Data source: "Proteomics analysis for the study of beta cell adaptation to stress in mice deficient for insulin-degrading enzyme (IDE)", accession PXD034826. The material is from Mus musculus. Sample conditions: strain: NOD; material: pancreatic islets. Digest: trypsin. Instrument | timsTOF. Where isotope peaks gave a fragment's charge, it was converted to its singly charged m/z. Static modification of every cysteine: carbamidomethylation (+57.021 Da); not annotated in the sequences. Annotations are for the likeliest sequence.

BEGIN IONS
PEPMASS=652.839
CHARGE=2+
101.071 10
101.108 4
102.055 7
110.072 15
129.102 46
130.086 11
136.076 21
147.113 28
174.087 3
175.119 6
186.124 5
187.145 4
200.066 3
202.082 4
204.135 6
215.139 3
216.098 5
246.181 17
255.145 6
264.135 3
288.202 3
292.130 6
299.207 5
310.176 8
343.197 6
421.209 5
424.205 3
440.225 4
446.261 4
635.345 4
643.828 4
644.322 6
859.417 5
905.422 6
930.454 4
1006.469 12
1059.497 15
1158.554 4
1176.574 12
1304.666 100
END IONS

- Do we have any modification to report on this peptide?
  No reportable modification.

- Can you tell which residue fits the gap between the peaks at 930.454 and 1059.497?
  The residue mass of glutamate (E) is 129.043, which matches the gap of 129.043.

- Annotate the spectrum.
  101.108,a1+
102.055,imm(E)
129.102,y1-H2O+
130.086,y1-NH3+
147.113,y1+
186.124,b2+
246.181,y2+
299.207,b3+
421.209,b8-H2O++
446.261,y4+
643.828,prec-H2O++
644.322,prec-NH3++
859.417,b8+
905.422,y8+
930.454,b9+
1006.469,y9+
1059.497,b10+
1158.554,b11+
1176.574,y11+
1304.666,prec+

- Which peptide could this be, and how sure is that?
  - KGITSENEAEVK	0.99

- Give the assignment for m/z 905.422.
  The peak at m/z 905.422 is the ion y8+, which here means the last 8 residues (SENEAEVK), charge 1+.

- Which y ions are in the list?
  y1, y2, y4, y8, y9 and y11.

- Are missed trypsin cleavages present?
  Missed cleavage count: 1; located after K1.

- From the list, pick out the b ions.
  b2, b3, b8, b9, b10 and b11.